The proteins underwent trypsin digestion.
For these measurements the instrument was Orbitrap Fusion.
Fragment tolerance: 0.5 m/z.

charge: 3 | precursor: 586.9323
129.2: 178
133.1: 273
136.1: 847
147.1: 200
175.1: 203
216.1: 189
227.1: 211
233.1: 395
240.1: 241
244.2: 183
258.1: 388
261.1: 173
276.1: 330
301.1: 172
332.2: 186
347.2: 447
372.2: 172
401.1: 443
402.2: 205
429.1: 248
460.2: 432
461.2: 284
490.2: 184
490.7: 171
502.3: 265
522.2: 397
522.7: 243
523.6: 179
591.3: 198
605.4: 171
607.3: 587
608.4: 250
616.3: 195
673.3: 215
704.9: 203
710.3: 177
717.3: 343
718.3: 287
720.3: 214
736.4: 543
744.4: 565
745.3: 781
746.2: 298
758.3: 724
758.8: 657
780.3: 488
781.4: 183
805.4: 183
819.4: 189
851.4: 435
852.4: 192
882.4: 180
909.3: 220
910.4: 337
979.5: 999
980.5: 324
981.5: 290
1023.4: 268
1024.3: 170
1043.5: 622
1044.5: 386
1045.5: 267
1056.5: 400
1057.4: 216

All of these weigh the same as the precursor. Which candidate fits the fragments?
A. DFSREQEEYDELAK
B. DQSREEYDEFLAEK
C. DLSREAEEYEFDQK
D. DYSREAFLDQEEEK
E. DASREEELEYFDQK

The answer is B. b and y ions matched in the spectrum: 3 for A, 12 for B, 3 for C, 3 for D and 2 for E.

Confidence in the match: confident, 99%
Labelled peaks:
  136.1 imm(Y)
  147.1 y1
  216.1 a2
  227.1 b2-NH3
  244.2 b4++ or b2
  276.1 y2
  347.2 y3
  460.2 y4
  607.3 y5
  608.4 y5 isotope
  616.3 b5
  736.4 y6
  745.3 b6
  746.2 b6 isotope
  758.3 y12++
  851.4 y7
  852.4 y7 isotope
  1023.4 b8
  1024.3 b8 isotope